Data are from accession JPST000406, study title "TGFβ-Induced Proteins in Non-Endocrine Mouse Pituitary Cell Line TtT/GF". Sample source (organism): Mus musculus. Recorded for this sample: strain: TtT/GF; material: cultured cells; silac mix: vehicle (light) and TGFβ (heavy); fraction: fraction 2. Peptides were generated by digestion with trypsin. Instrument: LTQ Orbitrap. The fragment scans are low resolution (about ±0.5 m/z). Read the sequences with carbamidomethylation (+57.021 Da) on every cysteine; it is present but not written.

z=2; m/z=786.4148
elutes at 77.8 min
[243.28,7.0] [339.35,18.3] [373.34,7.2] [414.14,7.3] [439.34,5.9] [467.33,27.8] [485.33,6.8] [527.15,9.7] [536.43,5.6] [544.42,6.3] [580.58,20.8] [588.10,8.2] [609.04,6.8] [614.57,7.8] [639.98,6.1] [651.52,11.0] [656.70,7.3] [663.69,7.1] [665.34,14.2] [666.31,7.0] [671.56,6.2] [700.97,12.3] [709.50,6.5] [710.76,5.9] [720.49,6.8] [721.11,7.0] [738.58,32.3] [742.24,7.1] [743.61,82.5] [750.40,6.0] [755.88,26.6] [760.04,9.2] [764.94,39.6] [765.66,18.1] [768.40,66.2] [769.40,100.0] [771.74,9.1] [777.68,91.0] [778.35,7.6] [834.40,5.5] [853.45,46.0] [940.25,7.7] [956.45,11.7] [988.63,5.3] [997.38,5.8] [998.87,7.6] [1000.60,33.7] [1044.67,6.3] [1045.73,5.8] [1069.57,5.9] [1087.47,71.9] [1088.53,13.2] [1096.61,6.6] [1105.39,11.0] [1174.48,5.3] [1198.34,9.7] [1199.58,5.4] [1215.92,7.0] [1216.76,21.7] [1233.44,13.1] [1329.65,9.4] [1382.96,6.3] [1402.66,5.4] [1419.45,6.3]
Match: ELLESFDSALQSVK(+6.02), 99%
Mods: a heavy SILAC label on K14; Elemental formula: C63[13C]6H112N16O25; Error: -2.2 ppm; Cleavages seen: 10 of 13; Source protein: E3 SUMO-protein ligase RanBP2 (Ranbp2, Q9ERU9); Protein positions: 257-270; Measured neutral mass: 1570.815 Da
Peak identities: {"777.68": "parent-H2O^2", "1087.47": "y10", "853.45": "y8", "1000.60": "y9", "738.58": "y7", "467.33": "y4 or b4-H2O", "1216.76": "y11", "580.58": "y5", "339.35": "y3", "665.34": "y12^2", "1088.53": "y10 M+1", "1233.44": "b11", "651.52": "y6", "1105.39": "b10", "1329.65": "y12", "243.28": "b2", "609.04": "y11^2", "720.49": "y7-H2O", "485.33": "b4", "1069.57": "y10-H2O", "834.40": "b7", "1402.66": "b13-NH3"}